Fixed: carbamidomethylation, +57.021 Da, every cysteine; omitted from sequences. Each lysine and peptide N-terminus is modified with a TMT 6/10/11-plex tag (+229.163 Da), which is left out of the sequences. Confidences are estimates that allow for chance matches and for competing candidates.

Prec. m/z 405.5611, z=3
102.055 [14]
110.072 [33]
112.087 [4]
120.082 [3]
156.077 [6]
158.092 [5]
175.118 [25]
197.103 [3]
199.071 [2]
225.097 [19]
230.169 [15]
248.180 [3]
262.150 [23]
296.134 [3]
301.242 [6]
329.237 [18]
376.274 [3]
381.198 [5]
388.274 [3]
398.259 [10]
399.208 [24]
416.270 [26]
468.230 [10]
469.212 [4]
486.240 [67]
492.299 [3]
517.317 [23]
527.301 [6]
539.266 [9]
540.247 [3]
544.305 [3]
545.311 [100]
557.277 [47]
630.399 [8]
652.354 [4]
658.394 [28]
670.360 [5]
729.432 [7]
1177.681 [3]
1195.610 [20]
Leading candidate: VSELASHSR
How sure: secure
Could also be: none close
Mods: only the fixed ones | Chemical formula: C48[13C]4H88N15[15N]O17 | Precursor error: -0.3 ppm | Cleavages seen: 8 of 8 | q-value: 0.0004 | Source protein: SH3 domain-containing protein (NEMVEDRAFT_v1g237996, A7RG30) | Position in protein: 244-252 | Taxon: Nematostella vectensis | Residues whose order the peaks leave open: none
Annotation: 102.06 [immonium E] | 110.07 [immonium H] | 112.09 [immonium R-NH3] | 158.09 [y1-NH3] | 175.12 [y1] | 197.10 [int(SH-CO)] | 225.10 [int(SH)] | 230.17 [intact tag] | 262.15 [y2] | 296.13 [int(ASH)] | 301.24 [a1] | 329.24 [b1] | 381.20 [y3-H2O] | 388.27 [a2] | 398.26 [b2-H2O] | 399.21 [y3] | 416.27 [b2] | 468.23 [y4-H2O] | 469.21 [y4-NH3] | 486.24 [y4] | 517.32 [a3] | 527.30 [b3-H2O] | 539.27 [y5-H2O] | 540.25 [y5-NH3] | 545.31 [b3] | 557.28 [y5] | 630.40 [a4] | 652.35 [y6-H2O] | 658.39 [b4] | 670.36 [y6] | 729.43 [b5]

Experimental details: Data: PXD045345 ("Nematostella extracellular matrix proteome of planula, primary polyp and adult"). This one is from Nematostella vectensis. Enzymatic digestion was performed using trypsin. Instrument: Q Exactive.